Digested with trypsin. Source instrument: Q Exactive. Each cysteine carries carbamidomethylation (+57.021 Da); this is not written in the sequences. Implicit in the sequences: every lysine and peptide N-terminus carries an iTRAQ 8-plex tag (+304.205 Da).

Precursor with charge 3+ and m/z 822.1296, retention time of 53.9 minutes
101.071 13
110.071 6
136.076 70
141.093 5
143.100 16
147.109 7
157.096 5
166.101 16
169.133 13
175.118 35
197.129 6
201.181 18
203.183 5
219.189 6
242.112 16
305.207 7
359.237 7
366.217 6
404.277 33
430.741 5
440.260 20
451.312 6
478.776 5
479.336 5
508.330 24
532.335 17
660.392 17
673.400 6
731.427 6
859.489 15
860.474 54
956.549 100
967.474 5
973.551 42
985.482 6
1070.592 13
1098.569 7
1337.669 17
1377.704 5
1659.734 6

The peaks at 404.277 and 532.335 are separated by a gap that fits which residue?
The residue mass of glutamine (Q) is 128.059, which matches the gap of 128.058.

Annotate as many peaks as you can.
175.12 = y_1 +R | 359.24 = y_3 +AL | 673.40 = y_6 +QSV | 859.49 = y_8 +SV | 956.55 = y_9 +P | 478.78 = y_9++ | 404.28 = b_1 +V | 532.34 = b_2 +Q | 660.39 = b_3 +Q | 731.43 = b_4 +A | 860.47 = b_5 +E | 973.55 = b_6 +L | 1377.70 = b_10-H2O | 101.07 = Q immonium | 136.08 = Y immonium

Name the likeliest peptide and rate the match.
{"VQQAELYTGTLPSVQSVALR": 0.99}

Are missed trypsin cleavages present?
Missed cleavages: none.

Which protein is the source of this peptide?
acetyl-CoA carboxylase (ACACA, E7CCB3), residues 826 to 845.

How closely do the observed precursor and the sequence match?
The deviation from the calculated m/z of 822.1286 is +1.2 ppm.

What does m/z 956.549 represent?
Ion y_9 is the peak at m/z 956.549: the last 9 residues (PSVQSVALR), charge 1+.